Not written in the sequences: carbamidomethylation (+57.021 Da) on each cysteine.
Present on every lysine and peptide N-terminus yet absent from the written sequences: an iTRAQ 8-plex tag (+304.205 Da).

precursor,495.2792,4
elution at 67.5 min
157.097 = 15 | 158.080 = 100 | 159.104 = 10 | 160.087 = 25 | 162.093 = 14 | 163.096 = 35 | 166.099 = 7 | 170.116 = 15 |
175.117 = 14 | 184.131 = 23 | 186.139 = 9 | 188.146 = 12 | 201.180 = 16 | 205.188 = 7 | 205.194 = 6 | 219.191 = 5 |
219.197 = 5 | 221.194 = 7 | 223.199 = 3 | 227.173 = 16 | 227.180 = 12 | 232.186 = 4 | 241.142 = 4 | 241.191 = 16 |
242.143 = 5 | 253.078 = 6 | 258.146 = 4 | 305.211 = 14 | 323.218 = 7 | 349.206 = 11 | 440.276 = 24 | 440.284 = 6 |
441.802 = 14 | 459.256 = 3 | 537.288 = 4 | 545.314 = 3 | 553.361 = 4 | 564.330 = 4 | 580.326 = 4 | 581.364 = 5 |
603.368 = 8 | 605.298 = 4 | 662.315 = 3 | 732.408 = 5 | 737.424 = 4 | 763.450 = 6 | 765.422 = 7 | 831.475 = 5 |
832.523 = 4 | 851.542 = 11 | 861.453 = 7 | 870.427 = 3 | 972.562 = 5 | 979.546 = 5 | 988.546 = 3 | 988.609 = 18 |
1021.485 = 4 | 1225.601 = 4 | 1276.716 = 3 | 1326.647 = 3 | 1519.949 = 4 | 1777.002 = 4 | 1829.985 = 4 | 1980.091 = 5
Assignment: KNHEEEMLALR
Certainty: 90%
Calculated mass: 1977.0927 Da | Precursor mass error: -2.5 ppm | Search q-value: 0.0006 | Measured neutral mass: 1977.088 Da
Matched peaks: 988.609 b3, 305.211 cleaved tag, 175.117 y1, 851.542 b2, 603.368 y5, 861.453 y7, 732.408 y6, 459.256 b6^3

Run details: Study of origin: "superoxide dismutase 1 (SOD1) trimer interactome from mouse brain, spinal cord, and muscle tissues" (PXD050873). This one is from Mus musculus. Digestion: trypsin. The instrument used was 5800 TOF/TOF.